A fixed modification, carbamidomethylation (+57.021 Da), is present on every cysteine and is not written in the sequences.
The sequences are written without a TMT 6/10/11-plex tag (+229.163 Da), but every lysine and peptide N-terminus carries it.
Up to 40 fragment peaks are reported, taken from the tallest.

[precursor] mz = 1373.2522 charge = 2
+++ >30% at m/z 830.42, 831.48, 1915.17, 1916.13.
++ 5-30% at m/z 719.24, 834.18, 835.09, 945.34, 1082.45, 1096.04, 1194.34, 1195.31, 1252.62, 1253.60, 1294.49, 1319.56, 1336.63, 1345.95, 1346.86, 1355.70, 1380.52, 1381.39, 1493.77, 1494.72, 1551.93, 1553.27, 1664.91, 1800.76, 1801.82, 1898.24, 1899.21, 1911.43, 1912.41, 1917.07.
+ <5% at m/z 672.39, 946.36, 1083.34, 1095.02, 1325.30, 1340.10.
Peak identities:
719.24 → b5
830.42 → y3
831.48 → y3 isotope
834.18 → b6
835.09 → b6 isotope
945.34 → y4
1082.45 → y5
1083.34 → y5 isotope
1194.34 → b9
1195.31 → b9 isotope
1252.62 → y7
1253.60 → y7 isotope
1380.52 → b10
1493.77 → b11
1551.93 → y9
1800.76 → b14
1801.82 → b14 isotope
Ranked matches: {"ESGTDDFNVWIGLHDPKK": 0.90}
Mods: only the fixed ones; Precursor error: +5.7 ppm; Backbone bonds with an ion: 8 of 17; From protein: Lithostathine-1-alpha (REG1A, P05451); Observed mass: 2744.490 Da; Residues whose order the peaks leave open: E1-D5, F7-V9, G12-L13, P16-K18

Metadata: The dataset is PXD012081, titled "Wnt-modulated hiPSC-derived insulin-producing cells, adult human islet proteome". The sample was taken from Homo sapiens. Cells and islets lysed, FASP digestion, TMT 11-plex labelling, offline basic pH reversed-phase fractionation into 12 fractions; nanoLC (Accucore C18, 2.5 h gradient) on Orbitrap Fusion with multi-notch SPS-MS3 quantification. Conditions of this sample: run type: fraction series; material: hiPSC-derived pancreatic endocrine cells and adult pancreatic islets (mixed in TMT pool); extract: basic pH reversed-phase peptide fraction. Cleaved with trypsin. The spectra come from Orbitrap Fusion, and fragmentation was by CID. Expect fragment mass errors of up to 0.5 m/z.